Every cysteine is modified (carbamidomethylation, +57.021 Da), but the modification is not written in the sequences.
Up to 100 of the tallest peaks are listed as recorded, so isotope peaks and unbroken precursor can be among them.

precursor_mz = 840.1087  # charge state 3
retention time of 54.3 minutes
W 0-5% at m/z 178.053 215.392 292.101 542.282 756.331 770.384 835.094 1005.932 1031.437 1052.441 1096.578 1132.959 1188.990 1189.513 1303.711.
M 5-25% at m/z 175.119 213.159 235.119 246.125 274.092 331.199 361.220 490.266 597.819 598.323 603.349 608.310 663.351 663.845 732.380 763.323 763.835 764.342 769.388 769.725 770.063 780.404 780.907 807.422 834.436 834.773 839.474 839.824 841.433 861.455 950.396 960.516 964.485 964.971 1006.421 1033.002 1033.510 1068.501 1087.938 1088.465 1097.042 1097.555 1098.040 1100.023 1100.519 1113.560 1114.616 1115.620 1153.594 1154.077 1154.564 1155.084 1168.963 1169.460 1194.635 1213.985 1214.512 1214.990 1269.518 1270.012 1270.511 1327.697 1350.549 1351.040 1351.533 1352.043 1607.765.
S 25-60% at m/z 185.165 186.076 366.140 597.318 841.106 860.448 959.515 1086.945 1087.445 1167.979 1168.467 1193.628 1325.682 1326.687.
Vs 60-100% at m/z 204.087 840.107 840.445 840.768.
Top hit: VILGAHQEVNLEPHVQEIEVSR + a sodium ion in place of a proton (+21.982 Da) (site open)
Certainty: 0.90
Other possibilities: nothing close
Protein match: Plasminogen (PLG, P00747)
Ion assignments: 840.45 [prec³⁺ 13C], 840.11 [prec³⁺], 1325.68 [b12], 597.32 [y10²⁺], 959.52 [y8], 185.17 [a2], 1193.63 [y10], 860.45 [y7], 1326.69 [b12 13C], 597.82 [y10²⁺ 13C], 1153.59 [y20²⁺], 213.16 [b2], 1194.64 [y10 13C], 1327.70 [b12 13C2], 769.73 [y20³⁺ 13C], 960.52 [y8 13C], 1097.04 [y19²⁺], 598.32 [y10²⁺ 13C2], 769.39 [y20³⁺], 834.77 [prec-NH3³⁺ 13C], 861.46 [y7 13C], 780.40 [b14²⁺], 1033.51 [y17²⁺ 13C], 1033.00 [y17²⁺], 780.91 [b14²⁺ 13C], 964.49 [y16²⁺], 732.38 [y6], 663.35 [b12²⁺], 361.22 [y3], 603.35 [y5], 834.44 [prec-NH3³⁺], 175.12 [y1], 490.27 [y4], 770.06 [y20³⁺ 13C2], 542.28 [b10²⁺], 1096.58 [y9]

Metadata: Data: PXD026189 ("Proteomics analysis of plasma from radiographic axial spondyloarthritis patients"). Species of origin: Homo sapiens. Conditions of this sample: material: depleted plasma; time: baseline; treatment: none (pre-treatment); clinical group: axial spondyloarthritis, responder. The digest was prepared with trypsin. Analysis was carried out on Q Exactive HF.